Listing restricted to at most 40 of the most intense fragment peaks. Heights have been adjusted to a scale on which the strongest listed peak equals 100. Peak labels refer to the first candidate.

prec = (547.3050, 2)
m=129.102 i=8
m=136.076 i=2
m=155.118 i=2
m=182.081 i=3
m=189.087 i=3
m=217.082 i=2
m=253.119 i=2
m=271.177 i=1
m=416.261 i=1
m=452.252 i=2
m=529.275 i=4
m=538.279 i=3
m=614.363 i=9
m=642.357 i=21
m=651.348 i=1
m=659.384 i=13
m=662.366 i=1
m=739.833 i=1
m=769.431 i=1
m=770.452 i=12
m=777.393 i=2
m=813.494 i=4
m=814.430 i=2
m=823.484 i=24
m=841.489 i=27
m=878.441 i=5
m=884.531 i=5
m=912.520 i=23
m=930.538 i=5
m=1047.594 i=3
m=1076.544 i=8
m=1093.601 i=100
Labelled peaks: 182.081 y1 +Y | 253.119 y2 +A | 452.252 y4 +KA | 529.275 b5 | 642.357 b6 +I | 770.452 b7 +K | 841.489 b8 +A | 912.520 b9 +A | 823.484 b8-H2O | 614.363 a6 | 813.494 a8 | 884.531 a9 | 1093.601 p | 271.177 KAA internal | 136.076 Y immonium
ID: REVSGIKAAY [99%]
Modified residues: none
Theoretical neutral mass: 1092.5928 Da
Precursor mass error: +2.5 ppm
Bonds covered: 5 of 9
Source protein: Prelamin-A/C (LMNA, P02545)
Order not shown by the fragments: R1-G5
Probable co-eluting peptide: SETDM[+15.9949]VRQI, charge 2, m/z 547.76; its peaks: 217.082 b2 | 416.261 y3 | 662.366 y5 | 777.393 y6 | 878.441 y7

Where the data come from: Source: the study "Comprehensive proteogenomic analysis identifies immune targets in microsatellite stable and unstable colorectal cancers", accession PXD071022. The sample material stems from Homo sapiens. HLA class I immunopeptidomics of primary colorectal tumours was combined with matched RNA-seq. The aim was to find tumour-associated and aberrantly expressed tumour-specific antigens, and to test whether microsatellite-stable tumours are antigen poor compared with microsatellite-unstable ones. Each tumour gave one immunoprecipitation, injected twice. The sample: material: primary tumor tissue (sigmoid colon); clinical group: colon adenocarcinoma; extract: HLA class I peptides (W6/32 immunoprecipitation). The experiment did not involve protease digestion of the sample. Mass spectrometer: Orbitrap Ascend.